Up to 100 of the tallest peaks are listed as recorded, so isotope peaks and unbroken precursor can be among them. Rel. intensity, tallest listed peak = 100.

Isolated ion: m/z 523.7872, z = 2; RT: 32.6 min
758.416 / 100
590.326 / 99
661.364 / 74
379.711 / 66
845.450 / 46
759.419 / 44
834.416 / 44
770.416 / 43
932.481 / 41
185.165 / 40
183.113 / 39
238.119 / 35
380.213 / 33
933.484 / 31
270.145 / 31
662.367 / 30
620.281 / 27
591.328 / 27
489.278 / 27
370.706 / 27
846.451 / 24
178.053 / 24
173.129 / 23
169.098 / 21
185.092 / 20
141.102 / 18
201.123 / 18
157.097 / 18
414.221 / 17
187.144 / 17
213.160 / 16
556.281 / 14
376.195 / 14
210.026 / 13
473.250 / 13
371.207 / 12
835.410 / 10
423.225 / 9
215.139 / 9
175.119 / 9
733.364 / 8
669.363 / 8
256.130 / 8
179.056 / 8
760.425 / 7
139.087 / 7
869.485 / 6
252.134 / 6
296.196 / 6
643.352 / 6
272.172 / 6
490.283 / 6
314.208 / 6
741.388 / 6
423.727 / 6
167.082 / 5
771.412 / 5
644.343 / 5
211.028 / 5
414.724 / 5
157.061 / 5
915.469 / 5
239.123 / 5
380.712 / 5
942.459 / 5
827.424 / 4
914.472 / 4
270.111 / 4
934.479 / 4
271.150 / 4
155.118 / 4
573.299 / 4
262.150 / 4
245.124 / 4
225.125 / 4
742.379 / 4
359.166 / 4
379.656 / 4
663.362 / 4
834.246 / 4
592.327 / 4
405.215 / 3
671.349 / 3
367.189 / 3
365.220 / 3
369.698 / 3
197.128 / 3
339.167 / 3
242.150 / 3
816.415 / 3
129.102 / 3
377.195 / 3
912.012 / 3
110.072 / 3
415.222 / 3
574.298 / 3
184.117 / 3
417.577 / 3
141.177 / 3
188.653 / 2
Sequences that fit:
* IVTIM[Oxidation]SNPR	0.95
Molecular formula: C44H79N13O14S; Calculated mass: 1045.5590 Da; Explained intensity: 24%; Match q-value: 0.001; Precursor neutral mass: 1045.560 Da; Residues the ladder does not order: I1-V2
Interpreted peaks: 175.119 y1 | 272.172 y2 | 473.250 y4 | 620.281 y5 | 733.364 y6 | 367.189 y6^2 | 834.416 y7 | 213.160 b2 | 314.208 b3 | 661.364 b6 | 556.281 y5-64 | 770.416 y7-64 | 816.415 y7-18 | 869.485 y8-64 | 915.469 y8-18 | 296.196 b3-18 | 643.352 b6-18 | 185.165 a2 | 662.367 b6 M+1 | 771.412 y7-64 M+1
Apparently also in the isolation window: LSSPATLNSR (2+), giving 201.123 b2 | 262.150 y2 | 376.195 y3 | 489.278 y4 | 590.326 y5 | 758.416 y7 | 845.450 y8 | 932.481 y9

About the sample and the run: Cleavage enzyme: trypsin. How were the spectra acquired? On Q Exactive, using HCD.